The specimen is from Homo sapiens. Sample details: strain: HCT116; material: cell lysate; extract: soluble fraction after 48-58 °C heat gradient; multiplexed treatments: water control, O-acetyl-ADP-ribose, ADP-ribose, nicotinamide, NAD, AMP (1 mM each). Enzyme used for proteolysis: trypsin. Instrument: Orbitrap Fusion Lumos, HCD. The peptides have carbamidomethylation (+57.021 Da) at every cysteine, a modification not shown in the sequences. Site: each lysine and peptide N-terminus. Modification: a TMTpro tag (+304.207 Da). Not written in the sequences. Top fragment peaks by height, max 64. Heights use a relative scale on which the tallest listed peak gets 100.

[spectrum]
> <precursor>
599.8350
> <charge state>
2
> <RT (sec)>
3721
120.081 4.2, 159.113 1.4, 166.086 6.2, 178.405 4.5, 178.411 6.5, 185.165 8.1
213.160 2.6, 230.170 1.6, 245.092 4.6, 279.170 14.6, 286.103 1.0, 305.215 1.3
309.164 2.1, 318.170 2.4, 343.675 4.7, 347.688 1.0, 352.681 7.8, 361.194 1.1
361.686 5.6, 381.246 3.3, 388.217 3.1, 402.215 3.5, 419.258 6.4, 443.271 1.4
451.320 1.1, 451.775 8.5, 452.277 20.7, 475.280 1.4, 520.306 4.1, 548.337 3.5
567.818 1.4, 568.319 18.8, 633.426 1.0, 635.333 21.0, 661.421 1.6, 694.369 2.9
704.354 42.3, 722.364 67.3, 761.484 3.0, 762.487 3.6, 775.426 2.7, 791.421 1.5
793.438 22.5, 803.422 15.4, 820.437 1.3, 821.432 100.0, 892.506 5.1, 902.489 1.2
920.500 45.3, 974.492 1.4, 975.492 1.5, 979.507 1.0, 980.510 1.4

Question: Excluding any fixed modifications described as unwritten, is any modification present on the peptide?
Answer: Negative.

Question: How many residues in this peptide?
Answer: It contains 8 residues.

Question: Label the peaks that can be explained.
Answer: 166.086 -> y(1) +F, 279.170 -> y(2) +I, 419.258 -> b(1) +N, 520.306 -> b(2) +T, 635.333 -> b(3) +D, 722.364 -> b(4) +S, 821.432 -> b(5) +V, 920.500 -> b(6) +V, 704.354 -> b(4)-H2O, 803.422 -> b(5)-H2O, 902.489 -> b(6)-H2O, 694.369 -> a(4), 793.438 -> a(5), 892.506 -> a(6), 185.165 -> int VI-CO, 213.160 -> int VI, 120.081 -> Imm-F, 305.215 -> cleaved tag

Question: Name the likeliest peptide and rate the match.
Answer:
  NTDSVVIF	confident

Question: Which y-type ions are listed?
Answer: y1 and y2.